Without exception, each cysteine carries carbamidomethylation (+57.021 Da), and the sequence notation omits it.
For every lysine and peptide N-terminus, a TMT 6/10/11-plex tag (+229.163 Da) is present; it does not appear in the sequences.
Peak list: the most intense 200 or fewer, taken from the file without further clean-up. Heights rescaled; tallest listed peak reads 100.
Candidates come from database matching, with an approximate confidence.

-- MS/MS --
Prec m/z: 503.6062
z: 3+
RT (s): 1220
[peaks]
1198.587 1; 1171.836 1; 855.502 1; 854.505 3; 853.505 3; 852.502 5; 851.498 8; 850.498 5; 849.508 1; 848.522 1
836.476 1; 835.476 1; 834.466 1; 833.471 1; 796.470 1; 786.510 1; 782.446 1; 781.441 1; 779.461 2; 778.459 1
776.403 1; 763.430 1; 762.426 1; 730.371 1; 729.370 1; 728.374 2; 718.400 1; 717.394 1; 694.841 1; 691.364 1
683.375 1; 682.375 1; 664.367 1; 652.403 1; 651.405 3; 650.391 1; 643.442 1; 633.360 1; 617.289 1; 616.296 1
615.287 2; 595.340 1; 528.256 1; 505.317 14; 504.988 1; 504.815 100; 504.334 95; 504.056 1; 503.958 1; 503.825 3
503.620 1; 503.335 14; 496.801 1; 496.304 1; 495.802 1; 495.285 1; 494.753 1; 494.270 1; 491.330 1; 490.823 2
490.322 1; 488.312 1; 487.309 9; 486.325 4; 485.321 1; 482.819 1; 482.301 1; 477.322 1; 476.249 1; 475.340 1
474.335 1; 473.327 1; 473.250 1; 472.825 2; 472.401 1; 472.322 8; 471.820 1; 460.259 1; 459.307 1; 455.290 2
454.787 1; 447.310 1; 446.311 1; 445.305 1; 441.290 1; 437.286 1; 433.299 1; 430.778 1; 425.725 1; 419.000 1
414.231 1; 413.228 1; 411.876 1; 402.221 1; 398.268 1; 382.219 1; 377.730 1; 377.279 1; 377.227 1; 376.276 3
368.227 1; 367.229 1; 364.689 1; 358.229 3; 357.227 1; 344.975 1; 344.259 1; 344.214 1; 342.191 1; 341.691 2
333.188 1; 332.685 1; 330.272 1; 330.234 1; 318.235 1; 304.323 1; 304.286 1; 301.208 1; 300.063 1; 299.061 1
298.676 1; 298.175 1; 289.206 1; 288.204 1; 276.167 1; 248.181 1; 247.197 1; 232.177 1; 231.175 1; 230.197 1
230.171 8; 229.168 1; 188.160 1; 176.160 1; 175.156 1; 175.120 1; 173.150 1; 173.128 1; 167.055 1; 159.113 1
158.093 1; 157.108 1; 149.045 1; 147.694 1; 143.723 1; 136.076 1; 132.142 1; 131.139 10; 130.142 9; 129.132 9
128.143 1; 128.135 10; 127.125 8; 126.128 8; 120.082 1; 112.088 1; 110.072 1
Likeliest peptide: HLDSVLSDHTR
Certainty: confident
Runners-up: none
PTMs: only the fixed ones
Precursor mass error: +1.4 ppm
Explained intensity: 20%
Bonds covered: 9 of 10
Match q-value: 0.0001
Observed mass: 1507.797 Da
Order not fixed by the main ion series: L2-D3
Assigned peaks: y1 (175.120); y2 (276.167); y3 (413.228); y4 (528.256); y5 (615.287); y6 (728.374); y6 2+ (364.689); b1 (367.229); b3 (595.340); b3 2+ (298.175); b4 (682.375); b4 2+ (341.691); b5 (781.441); y1-H2O (157.108); y1-NH3 (158.093); b4-H2O (664.367); b4-H2O 2+ (332.685); b5-H2O 2+ (382.219); imm H (110.072); imm R-NH3 (112.088); cleaved tag (230.171); tag reporter (126.128); tag reporter (127.125); tag reporter (128.135); tag reporter (128.143); tag reporter (129.132); tag reporter (130.142); tag reporter (131.139); tag reporter M+1 (132.142); cleaved tag M+1 (231.175); cleaved tag M+2 (232.177); b3 2+ M+1 (298.676); b4-H2O 2+ M+1 (333.188); b4 2+ M+1 (342.191); y3 M+1 (414.231); y5 M+1 (616.296); b4 M+1 (683.375); y6 M+1 (729.370); y6 M+2 (730.371); b5 M+1 (782.446)

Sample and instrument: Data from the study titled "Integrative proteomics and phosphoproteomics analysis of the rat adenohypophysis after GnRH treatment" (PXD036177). Biological source: Rattus norvegicus. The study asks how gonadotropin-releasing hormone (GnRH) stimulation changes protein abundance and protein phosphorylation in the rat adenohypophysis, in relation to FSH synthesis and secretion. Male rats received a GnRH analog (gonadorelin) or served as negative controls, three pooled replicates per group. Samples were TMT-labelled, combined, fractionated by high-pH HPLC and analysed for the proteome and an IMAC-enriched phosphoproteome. Sample details: material: adenohypophysis; multiplexed conditions: negative control and GnRH (gonadorelin) treated. Proteins were cut into peptides with trypsin. Spectra were recorded on Q Exactive HF using HCD fragmentation.